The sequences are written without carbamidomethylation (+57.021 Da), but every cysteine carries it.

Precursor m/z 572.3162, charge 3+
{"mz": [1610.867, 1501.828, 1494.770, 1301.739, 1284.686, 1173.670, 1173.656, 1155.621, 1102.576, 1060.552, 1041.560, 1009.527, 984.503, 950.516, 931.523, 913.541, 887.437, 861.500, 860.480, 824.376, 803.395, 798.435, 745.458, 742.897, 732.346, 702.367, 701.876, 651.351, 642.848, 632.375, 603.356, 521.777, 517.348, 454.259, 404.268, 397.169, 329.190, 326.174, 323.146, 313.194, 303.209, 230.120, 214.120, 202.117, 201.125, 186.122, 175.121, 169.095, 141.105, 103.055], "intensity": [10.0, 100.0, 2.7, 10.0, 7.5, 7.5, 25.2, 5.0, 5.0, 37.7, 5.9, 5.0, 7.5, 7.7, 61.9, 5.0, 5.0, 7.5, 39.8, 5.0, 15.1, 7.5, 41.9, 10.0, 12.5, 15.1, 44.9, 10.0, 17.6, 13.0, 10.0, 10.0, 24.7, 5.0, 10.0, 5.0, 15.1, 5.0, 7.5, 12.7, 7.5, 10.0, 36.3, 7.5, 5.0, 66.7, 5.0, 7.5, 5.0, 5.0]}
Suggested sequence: NVVTQLEADLDITKR
Certainty: 0.99
Modified residues: none
Monoisotopic mass: 1713.9261 Da
Precursor error: +0.4 ppm
Cleavages seen: 13 of 14
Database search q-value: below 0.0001
Source protein: Testis specific 10 (TSGA10, A0A8D1HWX1)
Protein's organism: Sus scrofa
Precursor neutral mass: 1713.927 Da
Marked peaks: 1501.828: y(13)+ | 186.122: a(2)+ | 931.523: y(8)+ | 701.876: y(12)++ | 745.458: y(6)+ | 860.480: y(7)+ | 1060.552: y(9)+ | 214.120: b(2)+ | 1173.656: y(10)+ | 517.348: y(4)+ | 642.848: y(11)-NH3++ | 632.375: y(5)+ | 404.268: y(3)+ | 521.777: y(9)-H2O++ | 651.351: y(11)++ | 742.897: y(13)-NH3++ | 303.209: y(2)+ | 1284.686: y(11)-NH3+ | 175.121: y(1)+ | 201.125: int. VT | 1155.621: y(10)-H2O+

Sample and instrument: The sample was sourced from Sus scrofa domesticus. Conditions of this sample: material: spermatozoa. Enzyme: trypsin. Analysis was carried out on TripleTOF 5600.